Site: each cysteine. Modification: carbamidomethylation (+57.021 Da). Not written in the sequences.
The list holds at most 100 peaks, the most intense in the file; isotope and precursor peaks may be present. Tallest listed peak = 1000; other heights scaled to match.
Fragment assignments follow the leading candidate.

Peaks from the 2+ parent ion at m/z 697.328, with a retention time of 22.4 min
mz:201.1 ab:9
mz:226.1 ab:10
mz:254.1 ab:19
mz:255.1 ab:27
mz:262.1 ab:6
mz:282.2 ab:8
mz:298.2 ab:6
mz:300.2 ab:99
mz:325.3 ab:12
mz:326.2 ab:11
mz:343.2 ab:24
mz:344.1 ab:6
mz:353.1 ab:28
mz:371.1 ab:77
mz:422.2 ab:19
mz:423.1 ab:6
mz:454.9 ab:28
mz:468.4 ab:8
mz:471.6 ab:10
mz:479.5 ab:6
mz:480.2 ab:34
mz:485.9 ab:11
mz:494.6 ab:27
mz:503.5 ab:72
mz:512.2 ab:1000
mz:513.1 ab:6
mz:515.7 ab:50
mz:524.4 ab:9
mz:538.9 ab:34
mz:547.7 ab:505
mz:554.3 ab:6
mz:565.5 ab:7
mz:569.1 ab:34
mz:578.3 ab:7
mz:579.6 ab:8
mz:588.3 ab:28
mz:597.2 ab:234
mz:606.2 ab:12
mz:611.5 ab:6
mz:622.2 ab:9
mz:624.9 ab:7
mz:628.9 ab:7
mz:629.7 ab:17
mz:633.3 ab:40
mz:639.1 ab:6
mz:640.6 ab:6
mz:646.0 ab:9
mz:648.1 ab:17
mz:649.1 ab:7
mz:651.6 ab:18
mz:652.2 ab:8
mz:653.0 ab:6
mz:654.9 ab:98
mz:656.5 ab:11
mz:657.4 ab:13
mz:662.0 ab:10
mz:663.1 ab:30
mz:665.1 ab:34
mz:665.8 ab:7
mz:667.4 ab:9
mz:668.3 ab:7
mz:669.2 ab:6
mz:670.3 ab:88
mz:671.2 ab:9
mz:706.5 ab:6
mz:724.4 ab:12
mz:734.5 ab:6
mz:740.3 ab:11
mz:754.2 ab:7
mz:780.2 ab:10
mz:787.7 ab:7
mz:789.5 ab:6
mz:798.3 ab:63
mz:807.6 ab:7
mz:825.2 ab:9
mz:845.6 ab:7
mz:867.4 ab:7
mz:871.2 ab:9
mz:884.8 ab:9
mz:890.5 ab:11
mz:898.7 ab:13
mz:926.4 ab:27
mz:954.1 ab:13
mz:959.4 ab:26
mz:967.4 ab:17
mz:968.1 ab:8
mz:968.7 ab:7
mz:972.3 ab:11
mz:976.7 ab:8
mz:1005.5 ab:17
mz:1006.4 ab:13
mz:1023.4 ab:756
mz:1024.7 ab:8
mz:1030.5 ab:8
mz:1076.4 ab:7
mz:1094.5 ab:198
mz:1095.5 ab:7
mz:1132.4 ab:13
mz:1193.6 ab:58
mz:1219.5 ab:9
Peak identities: b3 300.2; a4 343.2; b4-H2O 353.1; b4 371.1; y8++ 512.2; y9++ 547.7; y4 569.1; y10-H2O++ 588.3; y10++ 597.2; y5 670.3; y5 13C 671.2; y6 798.3; y7 926.4; y8 1023.4; y9 1094.5; y9 13C 1095.5; y10 1193.6
Best candidate: TVVAPQQTM[Oxidation]CSR
Est. probability: 0.99
Share of listed intensity explained: 74%; Observed mass: 1392.641 Da

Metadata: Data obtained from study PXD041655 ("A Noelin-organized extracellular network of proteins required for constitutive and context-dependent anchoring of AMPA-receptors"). The study covers Mus musculus and Rattus norvegicus. The sample: method: Orbitrap Elite, nanoLC-MS/MS, CID top-10, positive; genotype: wild type; treatment: affinity purification with anti-His-tag antibody. Digestion protease: trypsin. The data were collected using CID fragmentation. Fragments were measured at unit resolution, so match them within 0.5 m/z.